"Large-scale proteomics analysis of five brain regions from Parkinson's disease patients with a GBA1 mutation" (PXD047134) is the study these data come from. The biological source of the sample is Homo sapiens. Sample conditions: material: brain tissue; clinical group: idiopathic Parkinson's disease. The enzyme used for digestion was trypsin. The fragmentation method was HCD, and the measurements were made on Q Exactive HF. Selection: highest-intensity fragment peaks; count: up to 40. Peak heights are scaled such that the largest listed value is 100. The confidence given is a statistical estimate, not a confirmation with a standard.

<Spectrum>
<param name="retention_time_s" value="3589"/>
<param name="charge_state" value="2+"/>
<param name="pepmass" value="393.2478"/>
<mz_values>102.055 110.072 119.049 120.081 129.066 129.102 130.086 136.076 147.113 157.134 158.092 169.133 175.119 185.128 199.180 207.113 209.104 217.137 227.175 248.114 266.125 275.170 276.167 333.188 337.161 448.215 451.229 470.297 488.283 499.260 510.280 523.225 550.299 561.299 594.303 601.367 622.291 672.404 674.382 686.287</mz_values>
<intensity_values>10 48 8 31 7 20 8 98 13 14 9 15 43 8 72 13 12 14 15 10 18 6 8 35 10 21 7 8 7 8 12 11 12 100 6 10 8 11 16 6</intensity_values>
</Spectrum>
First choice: IALNVAGK
Reliability: 90%
Mods: none
Molecular formula: C35H64N10O10
Calculated monoisotopic mass: 784.4807 Da
Precursor mass error: +0.5 ppm
Intensity explained: 12%
Protein's organism: Homo sapiens
Order taken from the database: N4-V5, A6-G7
Assigned peaks: 147.113 y1, 275.170 y3, 488.283 y5, 601.367 y6, 672.404 y7, 185.128 b2, 129.102 y1-H2O, 130.086 y1-NH3, 157.134 a2